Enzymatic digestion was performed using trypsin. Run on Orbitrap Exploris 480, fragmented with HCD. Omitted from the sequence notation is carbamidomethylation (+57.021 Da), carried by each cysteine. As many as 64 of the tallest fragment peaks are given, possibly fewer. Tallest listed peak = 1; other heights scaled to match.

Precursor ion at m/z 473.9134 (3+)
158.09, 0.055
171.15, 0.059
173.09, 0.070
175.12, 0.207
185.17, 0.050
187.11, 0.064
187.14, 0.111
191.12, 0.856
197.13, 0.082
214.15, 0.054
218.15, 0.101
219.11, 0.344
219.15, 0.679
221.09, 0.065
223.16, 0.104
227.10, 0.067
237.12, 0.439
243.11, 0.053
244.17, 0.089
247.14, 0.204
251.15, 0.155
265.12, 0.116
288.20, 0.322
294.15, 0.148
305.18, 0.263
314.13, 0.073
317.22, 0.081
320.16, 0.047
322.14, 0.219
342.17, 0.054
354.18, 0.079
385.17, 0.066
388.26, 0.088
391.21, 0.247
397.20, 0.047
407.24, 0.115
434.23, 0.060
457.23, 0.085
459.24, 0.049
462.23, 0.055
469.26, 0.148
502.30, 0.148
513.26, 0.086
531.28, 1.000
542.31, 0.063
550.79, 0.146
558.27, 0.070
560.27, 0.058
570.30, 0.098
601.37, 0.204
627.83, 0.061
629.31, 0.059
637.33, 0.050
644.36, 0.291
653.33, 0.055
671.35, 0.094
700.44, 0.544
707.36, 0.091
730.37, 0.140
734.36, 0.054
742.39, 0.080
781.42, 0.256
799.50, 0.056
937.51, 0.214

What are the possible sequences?
1. FATYGVHLPESAK (prob. 0.99)

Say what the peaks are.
{"y(2)": 218.15, "y(3)": 305.18, "y(4)": 434.23, "y(5)": 531.28, "y(6)": 644.36, "y(7)": 781.42, "y(7)++": 391.21, "y(9)": 937.51, "y(9)++": 469.26, "y(10)++": 550.79, "b(2)": 219.11, "b(3)": 320.16, "y(5)-H2O": 513.26, "y(12)-H2O++": 627.83, "a(2)": 191.12, "int AT": 173.09, "int YG": 221.09, "int HL-CO": 223.16, "int PE": 227.10, "int TY-CO": 237.12, "int HL": 251.15, "int TY": 265.12, "int PES": 314.13, "int TYG": 322.14, "int PESA": 385.17, "int GVHL": 407.24}